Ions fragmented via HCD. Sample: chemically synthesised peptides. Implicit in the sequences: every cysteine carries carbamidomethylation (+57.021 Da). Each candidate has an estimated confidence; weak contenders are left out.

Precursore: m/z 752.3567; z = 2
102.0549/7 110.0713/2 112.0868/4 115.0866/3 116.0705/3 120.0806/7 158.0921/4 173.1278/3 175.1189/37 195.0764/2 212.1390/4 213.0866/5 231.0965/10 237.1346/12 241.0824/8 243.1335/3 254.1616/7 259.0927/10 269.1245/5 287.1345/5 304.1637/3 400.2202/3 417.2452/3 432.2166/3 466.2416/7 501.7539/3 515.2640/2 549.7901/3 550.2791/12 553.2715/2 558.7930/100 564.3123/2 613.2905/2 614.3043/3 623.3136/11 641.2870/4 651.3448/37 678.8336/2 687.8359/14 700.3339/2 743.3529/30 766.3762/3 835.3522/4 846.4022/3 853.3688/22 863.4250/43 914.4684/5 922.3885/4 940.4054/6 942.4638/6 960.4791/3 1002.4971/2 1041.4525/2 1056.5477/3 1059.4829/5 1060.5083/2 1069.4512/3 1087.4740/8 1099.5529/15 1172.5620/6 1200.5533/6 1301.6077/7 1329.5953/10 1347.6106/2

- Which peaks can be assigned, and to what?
  175.1189 is y1, 304.1637 is y2, 417.2452 is y3, 564.3123 is y4, 651.3448 is y5, 766.3762 is y6, 863.4250 is y7, 432.2166 is y7^2, 558.7930 is y9^2, 623.3136 is y10^2, 687.8359 is y11^2, 259.0927 is b2, 641.2870 is b5, 853.3688 is b7, 940.4054 is b8, 1087.4740 is b9, 1200.5533 is b10, 1329.5953 is b11, 158.0921 is y1-17, 287.1345 is y2-17, 400.2202 is y3-17, 846.4022 is y7-17, 1002.4971 is y8-17, 501.7539 is y8-17^2, 1099.5529 is y9-17, 549.7901 is y9-18^2, 550.2791 is y9-17^2, 614.3043 is y10-18^2, 678.8336 is y11-18^2, 241.0824 is b2-18, 835.3522 is b7-18, 922.3885 is b8-18, 1069.4512 is b9-18, 102.0549 is a1, 231.0965 is a2, 613.2905 is a5, 1172.5620 is a10, 1301.6077 is a11, 743.3529 is precursor-18^2, 213.0866 is internal-PD, 243.1335 is internal-LE, 254.1616 is internal-PR, 466.2416 is internal-PRPD, 553.2715 is internal-PRPDS, 112.0868 is immonium R-17, 120.0806 is immonium F

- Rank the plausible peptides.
  EEEPRPDSFLER
Assignment confidence: near certain, 99%
Not ruled out: n/a

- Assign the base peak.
  The ion y9^2 accounts for m/z 558.7930: the last 9 residues (PRPDSFLER), charge 2+.

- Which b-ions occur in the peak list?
  b2, b5, b7, b8, b9, b10 and b11.

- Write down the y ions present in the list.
  y1, y2, y3, y4, y5, y6, y7, y9, y10 and y11.